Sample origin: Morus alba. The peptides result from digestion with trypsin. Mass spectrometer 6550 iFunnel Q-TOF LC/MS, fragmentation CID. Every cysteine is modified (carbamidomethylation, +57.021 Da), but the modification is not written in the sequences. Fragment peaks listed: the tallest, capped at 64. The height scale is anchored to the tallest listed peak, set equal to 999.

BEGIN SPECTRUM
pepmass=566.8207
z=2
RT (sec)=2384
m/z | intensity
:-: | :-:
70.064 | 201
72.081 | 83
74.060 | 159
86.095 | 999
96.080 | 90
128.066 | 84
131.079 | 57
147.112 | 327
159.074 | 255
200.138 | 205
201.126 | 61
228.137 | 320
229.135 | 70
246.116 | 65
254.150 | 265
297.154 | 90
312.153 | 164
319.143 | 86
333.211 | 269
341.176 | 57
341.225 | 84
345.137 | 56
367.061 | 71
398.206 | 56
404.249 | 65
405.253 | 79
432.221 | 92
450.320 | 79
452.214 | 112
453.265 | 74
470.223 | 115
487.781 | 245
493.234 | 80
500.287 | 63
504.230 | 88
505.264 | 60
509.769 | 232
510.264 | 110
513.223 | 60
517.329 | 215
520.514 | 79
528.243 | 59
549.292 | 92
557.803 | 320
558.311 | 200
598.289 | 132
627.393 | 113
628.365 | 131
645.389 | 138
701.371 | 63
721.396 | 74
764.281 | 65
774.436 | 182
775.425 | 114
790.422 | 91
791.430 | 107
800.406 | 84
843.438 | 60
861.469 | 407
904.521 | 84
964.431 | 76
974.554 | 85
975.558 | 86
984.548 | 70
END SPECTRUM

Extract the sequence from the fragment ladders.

With m/z 566.8207 and charge 2+, the precursor has a neutral mass of 1131.627 Da.

From a start of water plus a proton (19.018), the y ions read from the C-terminal end:
y1 147.112: +128.094 = K
y? 333.211: +186.099 = a gap that fits W, or S + V (order open)
y? 404.249: +71.038 = A
y? 517.329: +113.080 = L/I
y? 645.389: +128.060 = Q
y? 774.436: +129.047 = E
y? 861.469: +87.033 = S
y? 974.554: +113.085 = L/I
Gap from the last y ion to MH+: 158.08 = a gap that fits A + S, or G + T (order open)

Reading the b ions from the N-terminus, with a proton (1.007) as the start:
b2 159.074: +158.067 = a gap that fits A + S, or G + T (order open)
b? 800.406: +641.332 = an unread stretch
Delta mass, final b ion to full peptide (MH+ minus water): 314.22 = an unread stretch

Sequence with mass gaps: <gap 158.067>LSEQLA<gap 186.099>K. L = Leu or Ile.

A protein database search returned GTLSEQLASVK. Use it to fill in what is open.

GT accounts for the 158.067 gap (calc. 158.069).
SV accounts for the 186.099 gap (calc. 186.100).
Whole peptide: calculated 1131.614 Da, measured 1131.627.

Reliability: strong, 90%
Labelled peaks: 72.081 imm V; 74.060 imm T; 86.095 imm L/I; 131.079 a2; 147.112 y1; 159.074 b2; 254.150 b3-H2O; 333.211 y3; 341.176 b4-H2O; 345.137 internal SEQ; 404.249 y4; 470.223 b5-H2O; 487.781 y9(2+); 517.329 y5; 557.803 precursor-H2O(2+); 558.311 precursor-NH3(2+); 598.289 b6-H2O; 627.393 y6-H2O; 628.365 y6-NH3; 645.389 y6; 774.436 y7; 800.406 b8; 861.469 y8; 974.554 y9; 975.558 y9 isotope